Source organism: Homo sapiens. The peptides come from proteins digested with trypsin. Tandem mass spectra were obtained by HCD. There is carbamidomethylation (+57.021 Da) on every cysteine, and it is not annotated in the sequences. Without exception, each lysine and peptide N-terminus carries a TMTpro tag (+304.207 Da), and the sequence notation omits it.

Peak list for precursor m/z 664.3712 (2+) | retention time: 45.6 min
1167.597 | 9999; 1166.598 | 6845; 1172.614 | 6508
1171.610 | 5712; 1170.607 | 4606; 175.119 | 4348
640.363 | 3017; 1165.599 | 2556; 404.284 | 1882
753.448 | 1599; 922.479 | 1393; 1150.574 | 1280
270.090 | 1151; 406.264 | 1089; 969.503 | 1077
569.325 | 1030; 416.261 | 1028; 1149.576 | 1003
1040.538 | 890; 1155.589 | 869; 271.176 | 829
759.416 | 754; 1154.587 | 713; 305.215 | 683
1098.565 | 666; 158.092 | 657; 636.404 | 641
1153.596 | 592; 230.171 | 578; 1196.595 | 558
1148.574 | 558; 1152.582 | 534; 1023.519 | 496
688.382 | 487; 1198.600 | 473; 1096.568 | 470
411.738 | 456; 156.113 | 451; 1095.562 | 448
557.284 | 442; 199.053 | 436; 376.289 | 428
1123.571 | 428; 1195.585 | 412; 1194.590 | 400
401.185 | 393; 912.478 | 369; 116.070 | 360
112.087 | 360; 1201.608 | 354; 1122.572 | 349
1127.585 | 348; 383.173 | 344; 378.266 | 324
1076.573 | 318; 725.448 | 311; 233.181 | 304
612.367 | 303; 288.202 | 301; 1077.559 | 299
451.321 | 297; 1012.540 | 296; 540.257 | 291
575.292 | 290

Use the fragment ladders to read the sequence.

Precursor: m/z 664.3712; charge: 2+; neutral mass: 1326.728 Da.

y series read C-terminus first; origin at water plus a proton (19.018):
y1 175.119: +156.101 = R
y2 288.202: +113.083 = L/I
y ion 759.416: +471.214 = an unread stretch
y ion 922.479: +163.063 = Y
Subtracting the last y ion from MH+: 405.26 = T with the terminal +304.21

Series: b; read from: N-terminus; start: a proton (1.007):
b1 406.264: +405.257 = T with the terminal +304.21
b2 569.325: +163.061 = Y
b ion 969.503: +400.178 = an unread stretch
b ion 1040.538: +71.035 = A
Spacing between the final b ion and MH+ minus water: 269.19 = a gap, perhaps L/I + R

Together the steps give TY{400.178}ALR, with each open stretch written as its mass. L is written for L/I.

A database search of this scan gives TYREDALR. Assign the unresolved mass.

RED accounts for the 400.178 gap (calc. 400.171).
Calculated mass 1326.722 Da; observed 1326.728 Da.

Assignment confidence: high
Ions assigned:
- y1, 175.119
- y7, 922.479
- b1, 406.264
- b5, 969.503
- b2, 569.325
- b6, 1040.538
- y2-NH3, 271.176
- y6, 759.416
- whole tag, 305.215
- y1-NH3, 158.092
- b6-NH3, 1023.519
- immonium R-NH3, 112.087
- a1, 378.266
- y2, 288.202
- a6, 1012.540